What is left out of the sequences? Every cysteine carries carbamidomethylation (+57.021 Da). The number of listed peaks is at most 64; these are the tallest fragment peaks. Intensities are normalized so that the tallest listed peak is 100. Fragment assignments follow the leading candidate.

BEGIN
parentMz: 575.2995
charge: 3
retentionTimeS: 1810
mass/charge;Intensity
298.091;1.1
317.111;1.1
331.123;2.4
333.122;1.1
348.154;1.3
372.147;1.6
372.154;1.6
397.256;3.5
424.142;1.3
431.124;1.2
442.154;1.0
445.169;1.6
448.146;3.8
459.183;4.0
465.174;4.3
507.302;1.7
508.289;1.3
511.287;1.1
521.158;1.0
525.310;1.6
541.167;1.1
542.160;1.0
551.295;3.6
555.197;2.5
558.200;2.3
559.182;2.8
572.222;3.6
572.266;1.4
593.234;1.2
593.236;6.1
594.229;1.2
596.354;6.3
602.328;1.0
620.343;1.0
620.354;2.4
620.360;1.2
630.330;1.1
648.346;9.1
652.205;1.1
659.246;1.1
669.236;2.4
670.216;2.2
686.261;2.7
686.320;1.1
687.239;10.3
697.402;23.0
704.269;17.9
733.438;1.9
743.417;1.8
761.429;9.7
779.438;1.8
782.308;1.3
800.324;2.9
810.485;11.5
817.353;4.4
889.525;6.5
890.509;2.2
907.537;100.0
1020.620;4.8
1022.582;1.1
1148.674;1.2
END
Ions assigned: 397.26 -> y3; 525.31 -> y4; 596.35 -> y5; 697.40 -> y6; 810.49 -> y7; 907.54 -> y8; 1020.62 -> y9; 1148.67 -> y10; 333.12 -> b3; 448.15 -> b4; 704.27 -> b6; 817.35 -> b7; 507.30 -> y4-H2O; 508.29 -> y4-NH3; 889.53 -> y8-H2O; 890.51 -> y8-NH3; 431.12 -> b4-NH3; 558.20 -> b5-H2O; 559.18 -> b5-NH3; 686.26 -> b6-H2O; 687.24 -> b6-NH3; 800.32 -> b7-NH3; 317.11 -> internal NSD; 331.12 -> internal SDQ; 372.15 -> internal DQQ; 445.17 -> internal NSDQ; 459.18 -> internal SDQQ; 511.29 -> internal PLTAQ; 648.35 -> internal PLTAQH
What it could be:
  MNSDQQIPLTAQHLK	near certain
Modified residues: none
Monoisotopic mass: 1722.8723 Da
Neutral mass: 1722.877 Da

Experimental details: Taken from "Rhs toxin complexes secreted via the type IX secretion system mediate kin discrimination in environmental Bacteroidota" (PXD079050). Biological source: Chryseobacterium nematophagum. Sample details: material: culture supernatant (secreted proteins); genotype: wild type; time: overnight culture; extract: TCA precipitation. Proteolysis: trypsin. Instrument: timsTOF HT.